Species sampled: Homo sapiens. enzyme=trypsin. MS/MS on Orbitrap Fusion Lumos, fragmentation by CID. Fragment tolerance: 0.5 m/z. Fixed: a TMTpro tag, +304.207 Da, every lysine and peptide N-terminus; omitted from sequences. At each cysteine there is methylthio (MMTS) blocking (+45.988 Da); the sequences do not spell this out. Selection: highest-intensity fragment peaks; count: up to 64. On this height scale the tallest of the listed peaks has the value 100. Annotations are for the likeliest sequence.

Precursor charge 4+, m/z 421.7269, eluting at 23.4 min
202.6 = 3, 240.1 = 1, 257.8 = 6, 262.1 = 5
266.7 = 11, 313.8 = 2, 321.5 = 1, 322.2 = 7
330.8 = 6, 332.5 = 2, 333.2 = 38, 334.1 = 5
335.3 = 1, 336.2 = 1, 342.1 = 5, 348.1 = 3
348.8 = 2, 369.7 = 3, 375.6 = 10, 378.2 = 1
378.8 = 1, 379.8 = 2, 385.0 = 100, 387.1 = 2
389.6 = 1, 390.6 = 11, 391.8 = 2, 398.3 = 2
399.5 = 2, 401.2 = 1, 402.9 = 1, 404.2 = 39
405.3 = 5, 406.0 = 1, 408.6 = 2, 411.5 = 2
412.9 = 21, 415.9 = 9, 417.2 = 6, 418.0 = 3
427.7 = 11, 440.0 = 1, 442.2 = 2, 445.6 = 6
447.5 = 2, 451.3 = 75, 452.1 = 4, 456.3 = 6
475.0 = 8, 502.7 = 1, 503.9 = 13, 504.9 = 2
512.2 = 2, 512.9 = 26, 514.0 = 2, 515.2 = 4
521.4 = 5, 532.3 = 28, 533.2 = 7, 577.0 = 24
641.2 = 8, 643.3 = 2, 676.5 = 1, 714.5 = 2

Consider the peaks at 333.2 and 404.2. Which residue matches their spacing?
Observed difference: 71.0. Matching residue: alanine (A). Residue mass: 71.0.

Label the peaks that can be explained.
262.1 y2, 333.2 y3, 404.2 y4, 202.6 y4^2, 532.3 y5, 266.7 y5^2, 330.8 y6^2, 412.9 b5^2, 456.3 b6^2, 512.9 b7^2, 577.0 b8^2, 385.0 b8^3, 427.7 b9^3, 451.3 b10^3, 515.2 y5-NH3, 503.9 b7-H2O^2 or b12^3, 405.3 y4 isotope, 533.2 y5 isotope

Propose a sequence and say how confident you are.
1. HAHSSSLQQAASR (very strong, 99%)

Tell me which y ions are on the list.
y2, y3, y4, y5 and y6.

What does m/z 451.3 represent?
That's b10^3 at m/z 451.3, in other words the first 10 residues (HAHSSSLQQA), charge 3+.

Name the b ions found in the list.
b5, b6, b7, b8, b9 and b10.

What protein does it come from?
Supervillin (SVIL, O95425), residues 248 to 260.